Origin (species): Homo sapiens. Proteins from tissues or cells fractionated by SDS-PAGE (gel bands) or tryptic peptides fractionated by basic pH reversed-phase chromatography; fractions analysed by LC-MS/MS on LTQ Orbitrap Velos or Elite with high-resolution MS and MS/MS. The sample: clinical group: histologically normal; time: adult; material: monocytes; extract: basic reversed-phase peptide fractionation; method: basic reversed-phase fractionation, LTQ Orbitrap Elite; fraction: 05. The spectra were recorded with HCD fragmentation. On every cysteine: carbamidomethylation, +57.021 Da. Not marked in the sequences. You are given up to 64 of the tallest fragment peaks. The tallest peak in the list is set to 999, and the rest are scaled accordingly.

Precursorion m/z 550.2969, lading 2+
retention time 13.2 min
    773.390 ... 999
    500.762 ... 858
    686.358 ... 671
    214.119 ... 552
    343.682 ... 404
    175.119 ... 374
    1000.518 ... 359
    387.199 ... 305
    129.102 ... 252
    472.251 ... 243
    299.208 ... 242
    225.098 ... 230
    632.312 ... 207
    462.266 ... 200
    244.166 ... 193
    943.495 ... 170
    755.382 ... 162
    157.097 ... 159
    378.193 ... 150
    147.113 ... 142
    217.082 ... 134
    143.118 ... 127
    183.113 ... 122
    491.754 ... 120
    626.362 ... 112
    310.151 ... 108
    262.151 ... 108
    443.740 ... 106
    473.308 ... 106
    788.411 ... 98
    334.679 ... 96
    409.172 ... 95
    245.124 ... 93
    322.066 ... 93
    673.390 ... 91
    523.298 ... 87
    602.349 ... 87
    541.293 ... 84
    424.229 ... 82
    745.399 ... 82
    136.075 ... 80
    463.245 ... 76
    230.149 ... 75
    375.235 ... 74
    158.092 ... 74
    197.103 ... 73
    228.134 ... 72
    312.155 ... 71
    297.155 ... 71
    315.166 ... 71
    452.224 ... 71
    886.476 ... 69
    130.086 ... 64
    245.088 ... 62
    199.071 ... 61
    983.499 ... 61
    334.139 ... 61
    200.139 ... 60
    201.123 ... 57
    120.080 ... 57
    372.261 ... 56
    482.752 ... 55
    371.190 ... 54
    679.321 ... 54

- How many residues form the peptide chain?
  It has 11 residues.

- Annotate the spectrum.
  m/z 773.390: y7
m/z 500.762: y10++
m/z 686.358: y6
m/z 214.119: b3
m/z 343.682: y6++
m/z 175.119: y1
m/z 1000.518: y10
m/z 387.199: y7++
m/z 129.102: a2
m/z 472.251: y9++
m/z 225.098: internal SH
m/z 462.266: y4
m/z 943.495: y9
m/z 755.382: y7-H2O
m/z 157.097: b2
m/z 378.193: y7-H2O++
m/z 183.113: internal LS-H2O
m/z 491.754: y10-H2O++
m/z 262.151: y2
m/z 443.740: y8++
m/z 334.679: y6-H2O++
m/z 245.124: y2-NH3
m/z 541.293: parent-H2O++
m/z 463.245: b10++
m/z 375.235: y3
m/z 158.092: y1-NH3
m/z 197.103: internal SH-CO
m/z 228.134: internal GGL
m/z 315.166: internal GGLS
m/z 886.476: y8
m/z 983.499: y10-NH3
m/z 201.123: internal LS

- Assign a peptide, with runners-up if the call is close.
  VGGLSHSSISR
Probability: 0.99
Also possible: none found

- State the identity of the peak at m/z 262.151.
  m/z 262.151 corresponds to y2, i.e. the last 2 residues (SR), charge 1+.

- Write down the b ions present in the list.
  b2, b3 and b10.

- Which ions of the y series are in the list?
  y1, y2, y3, y4, y6, y7, y8, y9 and y10.